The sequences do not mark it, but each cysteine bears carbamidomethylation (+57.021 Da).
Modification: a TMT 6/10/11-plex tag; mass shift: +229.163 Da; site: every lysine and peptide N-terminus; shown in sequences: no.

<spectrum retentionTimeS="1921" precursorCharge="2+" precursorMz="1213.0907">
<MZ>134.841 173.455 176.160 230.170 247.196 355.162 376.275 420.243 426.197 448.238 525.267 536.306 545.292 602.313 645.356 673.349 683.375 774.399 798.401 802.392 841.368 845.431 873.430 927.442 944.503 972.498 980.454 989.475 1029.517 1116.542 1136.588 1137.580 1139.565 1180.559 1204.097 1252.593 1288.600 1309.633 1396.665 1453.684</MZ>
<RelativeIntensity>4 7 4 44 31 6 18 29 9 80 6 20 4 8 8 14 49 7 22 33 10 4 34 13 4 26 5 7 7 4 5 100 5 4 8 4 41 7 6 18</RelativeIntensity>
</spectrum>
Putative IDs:
* W[Dioxidation]PGAEAVGSGDPLEDFCK - 90%
Modified residues: dioxidation on W1; Calculated monoisotopic mass: 2424.1673 Da; Precursor error: -0.2 ppm; Matched intensity: 88%; Bond coverage: 15 of 17; Observed mass: 2424.167 Da; Order not shown by the fragments: G10-D11, P12-L13
Identified fragments: y1 = 376.275 | y2 = 536.306 | y3 = 683.375 | y4 = 798.401 | y5 = 927.442 | y7 = 1137.580 | y9 = 1309.633 | y10 = 1396.665 | y11 = 1453.684 | y17^2+ = 989.475 | b1 = 448.238 | b2 = 545.292 | b3 = 602.313 | b4 = 673.349 | b5 = 802.392 | b6 = 873.430 | b7 = 972.498 | b8 = 1029.517 | b9 = 1116.542 | b11 = 1288.600 | a1 = 420.243 | a4 = 645.356 | a5 = 774.399 | a6 = 845.431 | a7 = 944.503 | int(PGAE) = 355.162 | int(PGAEA) = 426.197 | int(PGAEAV) = 525.267 | intact tag = 230.170

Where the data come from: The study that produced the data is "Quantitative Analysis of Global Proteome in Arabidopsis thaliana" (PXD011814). Taxon: Arabidopsis thaliana. Quantitative proteomics of Arabidopsis thaliana seedlings comparing the gr1 mutant with wild type. Samples were TMT 6-plex labelled, pooled and fractionated by high pH reverse-phase HPLC, so each run is one fraction of the mixed sample. Sample details: material: seedling. The protease used was trypsin. Acquisition: HCD on Q Exactive.